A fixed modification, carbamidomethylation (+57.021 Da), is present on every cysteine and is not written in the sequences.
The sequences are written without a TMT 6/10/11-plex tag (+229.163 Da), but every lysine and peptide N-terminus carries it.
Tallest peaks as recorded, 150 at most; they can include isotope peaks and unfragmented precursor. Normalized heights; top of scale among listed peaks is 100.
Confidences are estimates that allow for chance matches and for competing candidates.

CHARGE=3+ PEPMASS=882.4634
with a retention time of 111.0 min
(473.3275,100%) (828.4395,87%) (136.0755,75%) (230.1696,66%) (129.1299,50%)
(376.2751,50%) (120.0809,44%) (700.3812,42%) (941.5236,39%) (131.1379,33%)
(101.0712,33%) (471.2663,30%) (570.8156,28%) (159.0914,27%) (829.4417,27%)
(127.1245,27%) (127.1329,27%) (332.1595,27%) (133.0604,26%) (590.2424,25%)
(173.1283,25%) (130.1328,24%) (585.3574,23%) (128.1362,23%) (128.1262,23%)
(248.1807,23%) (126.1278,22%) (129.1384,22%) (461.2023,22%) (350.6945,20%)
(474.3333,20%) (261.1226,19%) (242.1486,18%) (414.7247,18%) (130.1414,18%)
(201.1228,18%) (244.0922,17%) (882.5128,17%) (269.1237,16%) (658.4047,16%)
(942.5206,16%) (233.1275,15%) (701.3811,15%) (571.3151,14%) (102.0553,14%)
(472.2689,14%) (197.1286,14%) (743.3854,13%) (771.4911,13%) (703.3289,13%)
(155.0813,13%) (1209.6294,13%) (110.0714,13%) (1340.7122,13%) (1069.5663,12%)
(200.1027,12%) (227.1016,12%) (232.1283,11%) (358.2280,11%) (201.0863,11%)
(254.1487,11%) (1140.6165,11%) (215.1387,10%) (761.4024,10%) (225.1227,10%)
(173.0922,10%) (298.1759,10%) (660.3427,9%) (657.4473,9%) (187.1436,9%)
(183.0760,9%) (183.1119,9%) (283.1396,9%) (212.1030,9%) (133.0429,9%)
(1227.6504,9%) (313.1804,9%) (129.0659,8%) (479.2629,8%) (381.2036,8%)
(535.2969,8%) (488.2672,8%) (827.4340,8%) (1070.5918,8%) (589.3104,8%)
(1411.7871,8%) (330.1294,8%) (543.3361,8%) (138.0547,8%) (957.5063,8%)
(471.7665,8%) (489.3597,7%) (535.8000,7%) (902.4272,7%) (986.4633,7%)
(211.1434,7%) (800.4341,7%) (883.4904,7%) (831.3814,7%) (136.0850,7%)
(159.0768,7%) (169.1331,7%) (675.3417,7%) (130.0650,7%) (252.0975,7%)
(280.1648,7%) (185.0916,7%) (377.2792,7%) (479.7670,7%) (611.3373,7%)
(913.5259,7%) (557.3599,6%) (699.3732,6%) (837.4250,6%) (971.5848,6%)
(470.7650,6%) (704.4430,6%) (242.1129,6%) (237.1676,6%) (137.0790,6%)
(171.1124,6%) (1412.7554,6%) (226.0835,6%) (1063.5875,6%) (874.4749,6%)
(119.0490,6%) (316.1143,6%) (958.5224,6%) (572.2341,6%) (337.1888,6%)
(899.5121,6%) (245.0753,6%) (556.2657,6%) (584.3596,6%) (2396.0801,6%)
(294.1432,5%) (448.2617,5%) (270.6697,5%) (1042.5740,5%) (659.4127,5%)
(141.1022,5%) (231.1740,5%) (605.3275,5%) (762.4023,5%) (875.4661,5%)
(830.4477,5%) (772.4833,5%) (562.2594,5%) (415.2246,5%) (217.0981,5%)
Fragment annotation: 133.0604 (y1 +N), 232.1283 (y2 +V), 358.2280 (b1 +Q), 585.3574 (b3 +NL), 700.3812 (b4 +D), 828.4395 (b5 +Q), 941.5236 (b6 +L), 1140.6165 (b8 +QA), 1227.6504 (b9 +S), 1209.6294 (b9-H2O), 557.3599 (a3), 913.5259 (a6), 330.1294 (int. AEE), 332.1595 (int. APY), 461.2023 (int. PYAE), 590.2424 (int. PYAEE), 703.3289 (int. PYAEEL), 101.0712 (Q immonium), 102.0553 (E immonium), 136.0755 (Y immonium), 230.1696 (tag ion), 126.1278 (reporter), 127.1245 (reporter), 127.1329 (reporter), 128.1262 (reporter), 128.1362 (reporter), 129.1299 (reporter), 129.1384 (reporter), 130.1328 (reporter), 130.1414 (reporter), 131.1379 (reporter), 137.0790 (Y immonium 13C), 231.1740 (tag ion 13C), 701.3811 (b4 13C), 829.4417 (b5 13C), 830.4477 (b5 13C2), 942.5206 (b6 13C)
Call: QNLDQLQASLAPYAEELQATVN
Confidence: very high, 99%
Molecular formula: C112[13C]4H186N29[15N]O40; Theoretical neutral mass: 2644.3547 Da; Share of listed intensity explained: 42%; Bond coverage: 9 of 21; Source protein: Apolipoprotein A-IV (APOA4, Q32PJ2); Species: Bos taurus; Peptide ends: one end was not made by the enzyme; Residues the ladder does not order: N2-L3, Q7-A8, L10-T20

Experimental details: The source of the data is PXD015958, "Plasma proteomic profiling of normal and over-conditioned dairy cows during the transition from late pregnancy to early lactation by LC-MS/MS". The sample material stems from Bos taurus. Peptides were generated by digestion with trypsin. MS/MS acquired on Q Exactive Plus.